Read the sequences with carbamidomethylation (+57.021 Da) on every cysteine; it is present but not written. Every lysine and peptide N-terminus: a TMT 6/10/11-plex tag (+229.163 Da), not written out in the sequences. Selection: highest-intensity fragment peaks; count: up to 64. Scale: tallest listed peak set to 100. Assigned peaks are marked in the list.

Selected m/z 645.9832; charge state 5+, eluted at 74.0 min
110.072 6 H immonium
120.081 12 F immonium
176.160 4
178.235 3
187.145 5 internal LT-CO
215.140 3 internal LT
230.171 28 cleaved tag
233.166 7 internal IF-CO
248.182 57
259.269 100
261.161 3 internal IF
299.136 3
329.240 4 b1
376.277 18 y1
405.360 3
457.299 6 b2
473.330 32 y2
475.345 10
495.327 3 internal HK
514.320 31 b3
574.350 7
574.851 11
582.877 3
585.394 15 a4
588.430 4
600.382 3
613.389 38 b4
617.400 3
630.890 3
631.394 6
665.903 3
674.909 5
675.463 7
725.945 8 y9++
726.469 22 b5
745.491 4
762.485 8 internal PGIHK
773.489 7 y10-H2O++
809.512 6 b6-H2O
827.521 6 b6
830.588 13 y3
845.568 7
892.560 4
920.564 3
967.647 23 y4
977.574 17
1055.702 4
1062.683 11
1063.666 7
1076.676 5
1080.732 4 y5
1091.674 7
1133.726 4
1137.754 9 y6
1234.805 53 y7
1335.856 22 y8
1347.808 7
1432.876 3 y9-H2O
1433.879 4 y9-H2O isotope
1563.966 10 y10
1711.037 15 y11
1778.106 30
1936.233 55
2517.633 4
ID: VQGVLTTGTSQTIFIDTPGIHKPK
Estimated confidence: confident, 99%
Modifications: only the fixed ones
Intensity explained: 51%
Backbone bonds with an ion: 17 of 23
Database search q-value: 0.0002
Order not fixed by the main ion series: T7-I13

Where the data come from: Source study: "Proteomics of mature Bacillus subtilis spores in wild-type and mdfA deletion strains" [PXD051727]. The sample was taken from Bacillus subtilis PY79. The peptides come from proteins digested with trypsin. MS instrument: Orbitrap Fusion.